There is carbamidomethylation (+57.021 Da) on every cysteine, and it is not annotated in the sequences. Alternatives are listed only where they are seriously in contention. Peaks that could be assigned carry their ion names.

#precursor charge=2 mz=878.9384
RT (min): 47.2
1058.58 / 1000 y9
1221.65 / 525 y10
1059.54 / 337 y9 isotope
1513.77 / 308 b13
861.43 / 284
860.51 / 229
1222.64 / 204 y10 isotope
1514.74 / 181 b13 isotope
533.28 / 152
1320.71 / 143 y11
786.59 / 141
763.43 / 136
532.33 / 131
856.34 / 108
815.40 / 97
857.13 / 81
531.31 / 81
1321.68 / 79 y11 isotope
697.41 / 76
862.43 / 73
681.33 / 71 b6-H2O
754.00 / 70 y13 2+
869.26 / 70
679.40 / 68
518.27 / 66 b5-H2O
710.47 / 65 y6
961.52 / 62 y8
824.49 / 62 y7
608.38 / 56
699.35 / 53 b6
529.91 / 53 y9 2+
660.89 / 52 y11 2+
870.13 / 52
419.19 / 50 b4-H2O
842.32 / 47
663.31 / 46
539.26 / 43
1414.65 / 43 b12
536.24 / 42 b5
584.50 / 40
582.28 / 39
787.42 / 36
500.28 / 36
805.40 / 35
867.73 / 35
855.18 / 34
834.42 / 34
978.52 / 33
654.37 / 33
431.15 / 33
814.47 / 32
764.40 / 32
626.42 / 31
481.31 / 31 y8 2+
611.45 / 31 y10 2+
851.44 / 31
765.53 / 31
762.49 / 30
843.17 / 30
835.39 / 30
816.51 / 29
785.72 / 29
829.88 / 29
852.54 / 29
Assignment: YSSVVYPHNYGFVPK
Confidence: almost certain
Mods: none; Elemental formula: C85H117N19O22; Calculated monoisotopic mass: 1755.8621 Da; Error: +0.1 ppm; Protein: Soluble inorganic pyrophosphatase 2 (ppa2, Q949J1); Organism: Chlamydomonas reinhardtii; Precursor neutral mass: 1755.862 Da; Order taken from the database: Y1-S2, S3-V4, Y10-F12, P14-K15

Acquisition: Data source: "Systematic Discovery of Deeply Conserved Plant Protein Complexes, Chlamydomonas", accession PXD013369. The specimen is from Chlamydomonas reinhardtii. The sample: run type: fraction series; material: whole cells; fraction: 50. Digestion of the proteins employed trypsin. Ions fragmented via CID. The fragment scans are low resolution (about ±0.5 m/z).